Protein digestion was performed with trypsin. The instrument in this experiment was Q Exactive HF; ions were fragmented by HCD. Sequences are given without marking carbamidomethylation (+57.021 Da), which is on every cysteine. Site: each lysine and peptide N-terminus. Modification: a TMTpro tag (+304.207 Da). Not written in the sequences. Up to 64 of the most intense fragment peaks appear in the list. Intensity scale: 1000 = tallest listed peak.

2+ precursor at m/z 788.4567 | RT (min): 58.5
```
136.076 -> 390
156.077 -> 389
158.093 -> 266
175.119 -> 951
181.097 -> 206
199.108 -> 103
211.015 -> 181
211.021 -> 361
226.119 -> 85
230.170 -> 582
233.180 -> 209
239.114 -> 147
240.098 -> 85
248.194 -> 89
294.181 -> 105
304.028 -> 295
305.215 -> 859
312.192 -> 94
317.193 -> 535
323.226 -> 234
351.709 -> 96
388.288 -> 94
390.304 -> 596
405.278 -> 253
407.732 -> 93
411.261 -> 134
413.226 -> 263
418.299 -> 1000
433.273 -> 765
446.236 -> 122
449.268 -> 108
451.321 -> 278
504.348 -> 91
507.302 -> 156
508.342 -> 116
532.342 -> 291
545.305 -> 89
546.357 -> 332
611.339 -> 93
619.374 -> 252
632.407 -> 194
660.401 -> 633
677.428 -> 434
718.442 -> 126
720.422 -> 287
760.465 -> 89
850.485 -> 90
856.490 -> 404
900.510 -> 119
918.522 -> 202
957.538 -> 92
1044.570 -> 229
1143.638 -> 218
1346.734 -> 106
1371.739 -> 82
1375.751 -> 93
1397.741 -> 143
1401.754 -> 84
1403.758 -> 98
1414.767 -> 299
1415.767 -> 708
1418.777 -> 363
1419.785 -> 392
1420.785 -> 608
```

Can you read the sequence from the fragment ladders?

The precursor's neutral mass is 1574.899 Da, given m/z 788.4567 and charge 2+.

y series from the C-terminal end, starting value H2O + H+ (19.018):
y1 175.119: +156.101 = R
y3 317.193: +142.074 = maybe A + A
y4 446.236: +129.043 = E
y5 545.305: +99.069 = V
y 856.490: +311.185 = residues left unassigned
y 957.538: +101.048 = T
y 1044.570: +87.032 = S
y 1143.638: +99.068 = V
Last y -> MH+ (whole peptide): 432.27 = Q with the terminal +304.21

The b ions, taken from the N-terminus, build up from a proton (1.007):
b1 433.273: +432.266 = Q with the terminal +304.21
b2 532.342: +99.069 = V
b3 619.374: +87.032 = S
b4 720.422: +101.048 = T
b6 918.522: +198.100 = a mass that would fit P + T

Across the two ladders, b 918.522 to the complement of y 545.305: 113.09 = L/I

These singly charged ions give only part of the sequence: QVST[198.100 Da]LVE[142.074 Da]R. I and L are not distinguished.

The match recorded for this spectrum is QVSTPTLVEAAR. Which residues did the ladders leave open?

The gap of 198.100 is PT, calculated 198.100.
The gap of 142.074 is AA, calculated 142.074.
Peptide mass: 1574.895 Da (calculated).

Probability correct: 99%
Marked peaks:
  175.119 y1
  305.215 whole tag
  433.273 b1
  317.193 y3
  856.490 y8
  532.342 b2
  720.422 b4
  158.093 y1-NH3
  405.278 a1
  619.374 b3
  1044.570 y10
  1143.638 y11
  918.522 b6
  411.261 int(PTLV)
  446.236 y4
  900.510 b6-H2O
  294.181 int(PTL-H2O)
  312.192 int(PTL)
  611.339 int(PTLVEA)
  957.538 y9
  504.348 a2
  545.305 y5